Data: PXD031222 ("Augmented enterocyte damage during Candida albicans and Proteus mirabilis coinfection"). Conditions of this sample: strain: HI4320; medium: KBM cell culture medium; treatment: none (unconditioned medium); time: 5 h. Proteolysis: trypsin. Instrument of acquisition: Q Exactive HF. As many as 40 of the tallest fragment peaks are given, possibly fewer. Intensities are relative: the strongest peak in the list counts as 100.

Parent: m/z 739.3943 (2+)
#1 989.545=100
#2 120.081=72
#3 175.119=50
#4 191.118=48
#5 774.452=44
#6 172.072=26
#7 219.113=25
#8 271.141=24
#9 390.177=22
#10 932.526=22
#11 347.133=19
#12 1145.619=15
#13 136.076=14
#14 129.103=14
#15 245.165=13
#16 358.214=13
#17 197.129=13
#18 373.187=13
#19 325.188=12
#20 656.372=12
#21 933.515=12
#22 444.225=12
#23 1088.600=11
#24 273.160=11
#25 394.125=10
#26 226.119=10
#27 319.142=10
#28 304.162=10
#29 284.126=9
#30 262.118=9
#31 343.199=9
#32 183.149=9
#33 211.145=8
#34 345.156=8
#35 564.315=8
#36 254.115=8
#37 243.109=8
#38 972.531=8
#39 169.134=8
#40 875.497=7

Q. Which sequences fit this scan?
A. AFNGVGGTPLFIER - 99%

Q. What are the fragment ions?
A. 120.081 [imm F]; 172.072 [int NG]; 175.119 [y1]; 183.149 [int PL-CO]; 191.118 [a2]; 211.145 [int PL]; 219.113 [b2]; 262.118 [int FN]; 271.141 [int NGV]; 304.162 [y2]; 319.142 [int FNG]; 358.214 [int PLF]; 390.177 [b4]; 564.315 [y4]; 774.452 [y6]; 875.497 [y7]; 932.526 [y8]; 989.545 [y9]; 1088.600 [y10]; 1145.619 [y11]

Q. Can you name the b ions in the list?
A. b2 and b4.

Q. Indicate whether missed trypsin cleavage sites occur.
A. Missed sites: 0.

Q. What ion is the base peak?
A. m/z 989.545 represents y9, namely the last 9 residues (GGTPLFIER), charge 1+.

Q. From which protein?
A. Glutamate-1-semialdehyde 2,1-aminomutase (hemL, B4EUE1, Proteus mirabilis), residues 25 to 38.